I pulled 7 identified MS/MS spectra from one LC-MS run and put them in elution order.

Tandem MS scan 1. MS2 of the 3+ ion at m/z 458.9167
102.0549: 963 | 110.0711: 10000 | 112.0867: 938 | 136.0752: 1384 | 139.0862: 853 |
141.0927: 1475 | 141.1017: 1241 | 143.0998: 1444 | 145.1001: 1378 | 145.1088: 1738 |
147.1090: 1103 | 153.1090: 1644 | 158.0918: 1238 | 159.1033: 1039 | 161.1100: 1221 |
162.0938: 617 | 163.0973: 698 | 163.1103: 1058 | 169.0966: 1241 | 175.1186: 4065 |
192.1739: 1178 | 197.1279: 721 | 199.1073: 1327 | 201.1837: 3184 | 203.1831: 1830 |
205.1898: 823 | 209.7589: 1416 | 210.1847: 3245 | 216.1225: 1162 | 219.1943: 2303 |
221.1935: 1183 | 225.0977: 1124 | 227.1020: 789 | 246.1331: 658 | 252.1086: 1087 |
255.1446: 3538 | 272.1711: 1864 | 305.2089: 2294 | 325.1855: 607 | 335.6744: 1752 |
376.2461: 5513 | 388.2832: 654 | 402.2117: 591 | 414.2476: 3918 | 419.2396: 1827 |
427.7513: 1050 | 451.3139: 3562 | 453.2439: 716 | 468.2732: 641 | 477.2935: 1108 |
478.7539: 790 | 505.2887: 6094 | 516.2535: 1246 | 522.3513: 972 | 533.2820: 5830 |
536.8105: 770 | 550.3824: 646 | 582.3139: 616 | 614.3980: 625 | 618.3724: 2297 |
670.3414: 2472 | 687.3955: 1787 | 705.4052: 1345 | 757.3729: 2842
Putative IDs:
1) [+304.2054]-AELSHNFPR (99%)
Mods: an iTRAQ 8-plex tag on the N-terminus | Precursor error: -5.5 ppm
Fragment matches:
immonium E 102.0549
immonium H 110.0711
immonium R-NH3 112.0867
y1-NH3 158.0918
y1 175.1186
internal-SH 225.0977
internal-HN 252.1086
y2-NH3 255.1446
y2 272.1711
y5++ 335.6744
b1 376.2461
y3-NH3 402.2117
y3 419.2396
precursor-NH3+++ 453.2439
a2 477.2935
b6++ 478.7539
b2 505.2887
y4-NH3 516.2535
y4 533.2820
b3 618.3724
y5 670.3414
b4-H2O 687.3955
b4 705.4052
y6 757.3729

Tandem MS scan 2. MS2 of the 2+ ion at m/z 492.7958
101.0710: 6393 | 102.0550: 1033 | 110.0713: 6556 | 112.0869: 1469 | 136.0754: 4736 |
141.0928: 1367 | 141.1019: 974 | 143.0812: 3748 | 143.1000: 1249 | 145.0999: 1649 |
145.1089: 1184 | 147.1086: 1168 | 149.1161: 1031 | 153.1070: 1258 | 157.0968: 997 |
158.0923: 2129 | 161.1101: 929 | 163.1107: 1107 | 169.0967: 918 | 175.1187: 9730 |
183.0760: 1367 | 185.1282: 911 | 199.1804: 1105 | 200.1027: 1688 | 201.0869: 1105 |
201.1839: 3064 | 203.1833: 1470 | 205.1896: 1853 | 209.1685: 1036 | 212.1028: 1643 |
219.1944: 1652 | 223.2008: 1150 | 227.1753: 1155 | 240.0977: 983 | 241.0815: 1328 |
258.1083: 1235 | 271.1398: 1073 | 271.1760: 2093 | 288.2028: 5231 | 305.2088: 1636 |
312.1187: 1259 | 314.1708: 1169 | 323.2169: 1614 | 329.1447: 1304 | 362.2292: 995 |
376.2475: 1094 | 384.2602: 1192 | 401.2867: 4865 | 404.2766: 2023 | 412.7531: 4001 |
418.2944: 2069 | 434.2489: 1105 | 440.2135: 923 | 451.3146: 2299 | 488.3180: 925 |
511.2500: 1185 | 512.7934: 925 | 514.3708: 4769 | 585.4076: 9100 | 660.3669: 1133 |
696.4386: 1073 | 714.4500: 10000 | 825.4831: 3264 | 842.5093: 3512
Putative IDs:
1) AAQEALLLR (99%)
Mods: none | Precursor error: +0.7 ppm
Fragment matches:
immonium Q 101.0710
immonium E 102.0550
immonium R-NH3 112.0869
b2 143.0812
y1-NH3 158.0923
y1 175.1187
internal-EA-H2O 183.0760
internal-AL 185.1282
internal-LL-CO 199.1804
internal-AQ 200.1027
internal-EA 201.0869
internal-LL 227.1753
internal-QE-H2O 240.0977
internal-QE 258.1083
b3 271.1398
y2-NH3 271.1760
y2 288.2028
internal-EAL 314.1708
internal-AQE 329.1447
y3-NH3 384.2602
y3 401.2867
y7-H2O++ 412.7531
y4 514.3708
y5 585.4076
y6-H2O 696.4386
y6 714.4500
y7-NH3 825.4831
y7 842.5093

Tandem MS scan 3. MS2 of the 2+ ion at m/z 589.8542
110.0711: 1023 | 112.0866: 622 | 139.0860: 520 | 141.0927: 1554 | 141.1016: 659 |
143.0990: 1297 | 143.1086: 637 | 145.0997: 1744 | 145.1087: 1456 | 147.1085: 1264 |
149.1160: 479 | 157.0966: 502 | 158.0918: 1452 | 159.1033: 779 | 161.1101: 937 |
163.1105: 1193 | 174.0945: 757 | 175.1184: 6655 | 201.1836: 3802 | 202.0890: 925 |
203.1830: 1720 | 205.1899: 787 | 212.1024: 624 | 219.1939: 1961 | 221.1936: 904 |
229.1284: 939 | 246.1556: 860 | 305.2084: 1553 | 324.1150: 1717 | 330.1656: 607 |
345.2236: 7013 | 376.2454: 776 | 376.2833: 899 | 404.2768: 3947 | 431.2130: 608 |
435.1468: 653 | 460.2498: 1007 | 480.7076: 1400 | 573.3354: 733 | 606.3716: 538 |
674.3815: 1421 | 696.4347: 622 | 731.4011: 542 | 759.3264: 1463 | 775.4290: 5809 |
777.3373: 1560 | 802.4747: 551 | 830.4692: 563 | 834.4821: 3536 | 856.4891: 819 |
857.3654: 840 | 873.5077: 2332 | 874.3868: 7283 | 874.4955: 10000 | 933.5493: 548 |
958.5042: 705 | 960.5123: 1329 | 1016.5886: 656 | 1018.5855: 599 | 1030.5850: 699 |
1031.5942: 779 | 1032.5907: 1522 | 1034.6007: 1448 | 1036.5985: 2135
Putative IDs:
1) [+304.2054]-VTTLDVAR (99%)
Mods: an iTRAQ 8-plex tag on the N-terminus | Precursor error: -3.0 ppm
Fragment matches:
immonium R-NH3 112.0866
y1-NH3 158.0918
y1 175.1184
y2-NH3 229.1284
y2 246.1556
internal-TLD 330.1656
y3 345.2236
a1 376.2833
b1 404.2768
internal-TTLD 431.2130
y4 460.2498
y5 573.3354
b3 606.3716
y6 674.3815
y7 775.4290
b5 834.4821
b6 933.5493

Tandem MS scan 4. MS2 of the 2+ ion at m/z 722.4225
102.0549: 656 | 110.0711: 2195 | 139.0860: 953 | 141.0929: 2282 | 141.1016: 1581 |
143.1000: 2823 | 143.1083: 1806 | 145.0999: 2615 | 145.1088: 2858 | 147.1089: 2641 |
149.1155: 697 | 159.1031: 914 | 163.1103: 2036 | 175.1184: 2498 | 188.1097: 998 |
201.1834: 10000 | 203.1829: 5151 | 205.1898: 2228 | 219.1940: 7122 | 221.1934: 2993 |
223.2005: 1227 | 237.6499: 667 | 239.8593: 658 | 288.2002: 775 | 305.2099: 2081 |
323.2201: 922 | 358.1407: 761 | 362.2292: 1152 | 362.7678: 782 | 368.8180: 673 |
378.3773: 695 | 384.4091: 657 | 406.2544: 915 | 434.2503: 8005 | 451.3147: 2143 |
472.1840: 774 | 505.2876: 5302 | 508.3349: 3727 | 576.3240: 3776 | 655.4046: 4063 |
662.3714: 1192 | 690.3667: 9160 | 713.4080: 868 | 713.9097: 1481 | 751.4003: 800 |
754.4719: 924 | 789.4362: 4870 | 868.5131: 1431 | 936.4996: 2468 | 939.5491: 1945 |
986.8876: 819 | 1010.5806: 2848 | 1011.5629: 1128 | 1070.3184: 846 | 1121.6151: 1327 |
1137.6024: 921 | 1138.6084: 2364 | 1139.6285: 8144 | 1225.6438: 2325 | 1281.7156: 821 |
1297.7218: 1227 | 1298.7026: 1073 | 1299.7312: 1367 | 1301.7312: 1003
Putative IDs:
1) [+304.2054]-EAANVFGK[+304.2054] (99%)
Mods: an iTRAQ 8-plex tag on the N-terminus and an iTRAQ 8-plex tag on K8 | Precursor error: -2.7 ppm
Fragment matches:
immonium E 102.0549
tag ion 305.2099
a1 406.2544
b1 434.2503
y1 451.3147
b2 505.2876
y2 508.3349
b3 576.3240
y3 655.4046
a4 662.3714
b4 690.3667
precursor-H2O++ 713.4080
precursor-NH3++ 713.9097
y4 754.4719
b5 789.4362
y5 868.5131
b6 936.4996
y6 939.5491
y7 1010.5806

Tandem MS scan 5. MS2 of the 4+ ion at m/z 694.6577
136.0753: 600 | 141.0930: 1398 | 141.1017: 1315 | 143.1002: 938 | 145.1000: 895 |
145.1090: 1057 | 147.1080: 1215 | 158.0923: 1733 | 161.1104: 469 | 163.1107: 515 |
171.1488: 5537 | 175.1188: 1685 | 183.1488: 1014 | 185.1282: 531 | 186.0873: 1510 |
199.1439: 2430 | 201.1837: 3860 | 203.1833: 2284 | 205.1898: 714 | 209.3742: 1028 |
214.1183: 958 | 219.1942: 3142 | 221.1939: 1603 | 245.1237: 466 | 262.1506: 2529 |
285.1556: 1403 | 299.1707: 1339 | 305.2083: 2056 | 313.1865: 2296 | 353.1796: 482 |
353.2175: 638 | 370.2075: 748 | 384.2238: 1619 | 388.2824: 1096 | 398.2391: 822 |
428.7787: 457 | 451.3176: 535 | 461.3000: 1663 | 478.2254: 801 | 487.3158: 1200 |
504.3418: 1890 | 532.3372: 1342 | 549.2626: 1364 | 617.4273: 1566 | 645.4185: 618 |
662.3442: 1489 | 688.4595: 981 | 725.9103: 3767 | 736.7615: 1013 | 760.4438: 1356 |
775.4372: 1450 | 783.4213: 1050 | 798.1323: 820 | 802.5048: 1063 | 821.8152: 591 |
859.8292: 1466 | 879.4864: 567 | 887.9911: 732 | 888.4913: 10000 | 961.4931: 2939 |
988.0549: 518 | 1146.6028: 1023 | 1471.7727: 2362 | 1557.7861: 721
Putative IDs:
1) VVNALAK[+304.2054]PIDGK[+304.2054]GEIIASESR (99%)
Mods: an iTRAQ 8-plex tag on K7 and an iTRAQ 8-plex tag on K12 | Precursor error: -3.5 ppm
Fragment matches:
y1-NH3 158.0923
a2 171.1488
y1 175.1188
internal-AL 185.1282
internal-NA 186.0873
b2 199.1439
internal-VN 214.1183
y2-NH3 245.1237
y2 262.1506
internal-VNA 285.1556
internal-NAL 299.1707
b3 313.1865
internal-NALA 370.2075
b4 384.2238
internal-VNAL 398.2391
y4 478.2254
internal-AK[+304.2054] 504.3418
y5 549.2626
internal-LAK[+304.2054] 617.4273
y6 662.3442
y11++ 725.9103
y15+++ 736.7615
y16+++ 760.4438
y12++ 783.4213
y17+++ 798.1323
y18+++ 821.8152
y19+++ 859.8292
y14-H2O++ 879.4864
y14++ 888.4913
y9 961.4931

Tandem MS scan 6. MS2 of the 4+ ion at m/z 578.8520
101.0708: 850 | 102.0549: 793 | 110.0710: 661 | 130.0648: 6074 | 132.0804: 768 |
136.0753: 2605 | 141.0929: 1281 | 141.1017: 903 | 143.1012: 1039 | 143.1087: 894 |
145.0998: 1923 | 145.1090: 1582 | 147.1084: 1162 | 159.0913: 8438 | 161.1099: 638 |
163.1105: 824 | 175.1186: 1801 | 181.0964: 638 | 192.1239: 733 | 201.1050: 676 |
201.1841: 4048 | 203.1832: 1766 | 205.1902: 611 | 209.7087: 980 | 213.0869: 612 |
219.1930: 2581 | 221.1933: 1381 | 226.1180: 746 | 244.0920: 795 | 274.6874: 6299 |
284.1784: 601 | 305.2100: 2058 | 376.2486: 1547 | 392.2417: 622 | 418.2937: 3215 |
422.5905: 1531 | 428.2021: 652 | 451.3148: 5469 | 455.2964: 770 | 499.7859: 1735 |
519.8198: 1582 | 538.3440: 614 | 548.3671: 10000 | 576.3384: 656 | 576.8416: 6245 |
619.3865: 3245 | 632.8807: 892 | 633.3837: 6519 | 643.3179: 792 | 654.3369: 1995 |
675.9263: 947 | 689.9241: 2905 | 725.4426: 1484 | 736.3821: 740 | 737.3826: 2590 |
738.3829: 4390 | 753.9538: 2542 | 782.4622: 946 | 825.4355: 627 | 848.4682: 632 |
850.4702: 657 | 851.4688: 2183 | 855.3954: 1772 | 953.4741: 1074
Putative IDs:
1) [+304.2054]-ATK[+304.2054]ENLIAGWAPK[+304.2054] isolated at M+1 (99%)
Mods: an iTRAQ 8-plex tag on the N-terminus, an iTRAQ 8-plex tag on K3 and an iTRAQ 8-plex tag on K13
Fragment matches:
immonium E 102.0549
immonium W 159.0913
internal-EN 244.0920
y2++ 274.6874
tag ion 305.2100
b1 376.2486
y1 451.3148
b3++ 455.2964
b4++ 519.8198
y2 548.3671
b5++ 576.8416
b6++ 633.3837
b7++ 689.9241
b8++ 725.4426
b9++ 753.9538

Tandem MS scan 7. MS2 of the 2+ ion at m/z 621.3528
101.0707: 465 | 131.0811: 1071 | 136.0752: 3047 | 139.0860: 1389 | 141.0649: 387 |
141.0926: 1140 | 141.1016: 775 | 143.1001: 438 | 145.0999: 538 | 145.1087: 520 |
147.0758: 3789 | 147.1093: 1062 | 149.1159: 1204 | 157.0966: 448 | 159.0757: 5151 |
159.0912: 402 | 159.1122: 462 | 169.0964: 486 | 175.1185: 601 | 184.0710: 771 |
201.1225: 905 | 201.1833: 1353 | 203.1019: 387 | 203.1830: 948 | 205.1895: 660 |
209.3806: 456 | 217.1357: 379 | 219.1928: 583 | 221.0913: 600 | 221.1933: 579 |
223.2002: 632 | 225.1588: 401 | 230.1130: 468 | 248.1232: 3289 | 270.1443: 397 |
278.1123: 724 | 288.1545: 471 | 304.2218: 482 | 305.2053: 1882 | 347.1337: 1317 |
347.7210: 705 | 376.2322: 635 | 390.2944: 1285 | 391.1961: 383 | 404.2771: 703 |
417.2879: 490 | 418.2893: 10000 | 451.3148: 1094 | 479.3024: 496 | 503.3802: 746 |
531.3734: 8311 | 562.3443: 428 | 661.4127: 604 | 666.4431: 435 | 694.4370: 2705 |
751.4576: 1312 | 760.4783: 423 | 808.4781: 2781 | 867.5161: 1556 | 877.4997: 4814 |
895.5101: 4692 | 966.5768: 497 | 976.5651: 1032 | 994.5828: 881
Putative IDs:
1) [+304.2054]-IIYGGSVTGA (99%)
Mods: an iTRAQ 8-plex tag on the N-terminus | Precursor error: -4.8 ppm
Fragment matches:
internal-TG-CO 131.0811
immonium Y 136.0752
internal-TG-H2O 141.0649
y2 147.0758
internal-TG 159.0757
internal-VT 201.1225
internal-YG 221.0913
y3-H2O 230.1130
y3 248.1232
internal-SVT-H2O 270.1443
internal-YGG 278.1123
internal-SVT 288.1545
a1 390.2944
internal-IYGG 391.1961
b1 418.2893
a2 503.3802
b2 531.3734
a3 666.4431
b3 694.4370
b4 751.4576
b5 808.4781
a6 867.5161
b6-H2O 877.4997
b6 895.5101
a7 966.5768
b7-H2O 976.5651
b7 994.5828

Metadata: Taxon: Triticum aestivum. Flag leaf protein extracted in SDS buffer, chloroform/methanol precipitated, trypsin digested, reduced/alkylated (TCEP/MMTS), iTRAQ 8-plex labelled and pooled; high-pH C18 fractionation into 12 fractions; nanoLC C18 on Q Exactive HF, data-dependent MS/MS. The digesting enzyme was trypsin. Instrument: Q Exactive HF.